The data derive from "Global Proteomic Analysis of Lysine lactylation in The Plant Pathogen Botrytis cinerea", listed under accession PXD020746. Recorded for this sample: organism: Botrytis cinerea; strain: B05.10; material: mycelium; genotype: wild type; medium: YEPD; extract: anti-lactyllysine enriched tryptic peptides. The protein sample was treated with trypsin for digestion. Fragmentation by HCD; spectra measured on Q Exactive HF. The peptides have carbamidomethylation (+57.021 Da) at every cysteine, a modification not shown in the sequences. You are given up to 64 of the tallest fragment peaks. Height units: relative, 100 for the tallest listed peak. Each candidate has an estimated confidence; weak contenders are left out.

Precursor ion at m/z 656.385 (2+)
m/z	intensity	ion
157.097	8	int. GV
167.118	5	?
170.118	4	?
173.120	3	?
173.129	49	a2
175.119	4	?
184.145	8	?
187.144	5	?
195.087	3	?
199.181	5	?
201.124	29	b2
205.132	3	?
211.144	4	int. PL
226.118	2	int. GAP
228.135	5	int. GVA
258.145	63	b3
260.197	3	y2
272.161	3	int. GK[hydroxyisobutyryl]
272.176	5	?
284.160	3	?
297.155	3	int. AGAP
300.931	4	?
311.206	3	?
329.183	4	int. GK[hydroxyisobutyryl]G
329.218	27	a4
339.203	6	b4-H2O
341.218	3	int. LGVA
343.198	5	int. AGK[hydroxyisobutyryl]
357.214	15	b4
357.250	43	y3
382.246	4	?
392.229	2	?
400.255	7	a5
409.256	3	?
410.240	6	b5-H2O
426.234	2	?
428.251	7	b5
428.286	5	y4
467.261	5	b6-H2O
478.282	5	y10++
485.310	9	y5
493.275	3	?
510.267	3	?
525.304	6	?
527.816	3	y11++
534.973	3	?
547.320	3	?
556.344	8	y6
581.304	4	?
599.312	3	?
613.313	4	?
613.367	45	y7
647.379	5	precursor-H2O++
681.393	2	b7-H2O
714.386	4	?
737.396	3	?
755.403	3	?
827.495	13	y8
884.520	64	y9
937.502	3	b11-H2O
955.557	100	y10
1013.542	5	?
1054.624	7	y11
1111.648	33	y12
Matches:
1. SLGVAGK[hydroxyisobutyryl]GAGAPLK | probable
PTMs: hydroxyisobutyrylation on K7
Formula: C58H102N16O18
Share of listed intensity explained: 84%